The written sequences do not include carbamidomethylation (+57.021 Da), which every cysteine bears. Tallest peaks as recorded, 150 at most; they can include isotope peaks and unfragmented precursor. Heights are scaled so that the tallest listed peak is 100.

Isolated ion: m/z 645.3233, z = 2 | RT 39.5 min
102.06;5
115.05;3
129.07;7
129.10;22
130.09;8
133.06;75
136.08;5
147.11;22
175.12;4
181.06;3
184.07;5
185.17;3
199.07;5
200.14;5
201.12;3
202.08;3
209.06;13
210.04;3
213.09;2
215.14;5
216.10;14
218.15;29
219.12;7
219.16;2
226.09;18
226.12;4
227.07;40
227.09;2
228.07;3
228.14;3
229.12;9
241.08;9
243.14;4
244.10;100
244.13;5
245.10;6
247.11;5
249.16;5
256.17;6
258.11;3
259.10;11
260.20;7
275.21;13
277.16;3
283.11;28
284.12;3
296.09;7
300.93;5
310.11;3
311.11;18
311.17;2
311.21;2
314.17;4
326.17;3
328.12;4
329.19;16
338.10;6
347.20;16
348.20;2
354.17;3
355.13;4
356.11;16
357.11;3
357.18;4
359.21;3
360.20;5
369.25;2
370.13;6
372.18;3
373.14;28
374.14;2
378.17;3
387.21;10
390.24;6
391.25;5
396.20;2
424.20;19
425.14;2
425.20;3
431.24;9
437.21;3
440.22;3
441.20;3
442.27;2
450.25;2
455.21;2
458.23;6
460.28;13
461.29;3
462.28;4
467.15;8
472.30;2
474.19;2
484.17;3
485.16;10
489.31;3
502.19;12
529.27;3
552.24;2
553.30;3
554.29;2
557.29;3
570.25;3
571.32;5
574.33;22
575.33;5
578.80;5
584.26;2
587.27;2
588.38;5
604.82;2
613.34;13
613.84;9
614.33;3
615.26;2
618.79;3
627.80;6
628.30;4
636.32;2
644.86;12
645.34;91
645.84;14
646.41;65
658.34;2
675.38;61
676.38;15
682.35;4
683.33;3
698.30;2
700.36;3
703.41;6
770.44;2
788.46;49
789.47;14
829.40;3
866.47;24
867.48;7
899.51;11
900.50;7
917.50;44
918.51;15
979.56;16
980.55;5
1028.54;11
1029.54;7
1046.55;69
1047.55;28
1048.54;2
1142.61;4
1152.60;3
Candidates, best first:
* DQEELTNLEAK - 99%
Intensity explained: 52%; Cleavages seen: 9 of 10; Organism: Carnobacterium maltaromaticum; Observed mass: 1288.632 Da; Residues the ladder does not order: D1-Q2
Interpreted peaks: 102.06 imm(E), 129.10 y1-18, 130.09 y1-17, 147.11 y1, 200.14 y2-18, 201.12 y2-17, 215.14 LT internal, 216.10 a2, 218.15 y2, 219.16 y2 13C, 226.09 b2-18, 227.07 b2-17, 228.07 b2-17 13C, 228.14 NL internal, 241.08 EE-18 internal, 243.14 EL internal, 244.10 b2, 245.10 b2 13C, 258.11 QE internal, 259.10 EE internal, 314.17 LEA internal, 329.19 y3-18, 347.20 y3, 348.20 y3 13C, 355.13 b3-18, 356.11 b3-17, 357.11 b3-17 13C, 357.18 NLE internal, 373.14 b3, 374.14 b3 13C, 442.27 y4-18, 450.25 y8-18(2+), 460.28 y4, 461.29 y4 13C, 474.19 a4, 484.17 b4-18, 485.16 b4-17, 502.19 b4, 574.33 y5, 575.33 y5 13C, 578.80 y10-18(2+), 636.32 precursor-18(2+), 658.34 y6-17, 675.38 y6, 676.38 y6 13C, 698.30 b6-18, 770.44 y7-18, 788.46 y7, 789.47 y7 13C, 917.50 y8, 918.51 y8 13C, 1028.54 y9-18, 1029.54 y9-18 13C, 1046.55 y9, 1047.55 y9 13C

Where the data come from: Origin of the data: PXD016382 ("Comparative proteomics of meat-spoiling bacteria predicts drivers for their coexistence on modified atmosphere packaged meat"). Experimental condition: material: bacterial cells; medium: meat simulation medium; time: exponential growth phase. Protein cleavage by trypsin. Recorded with HCD fragmentation (instrument: Q Exactive HF-X).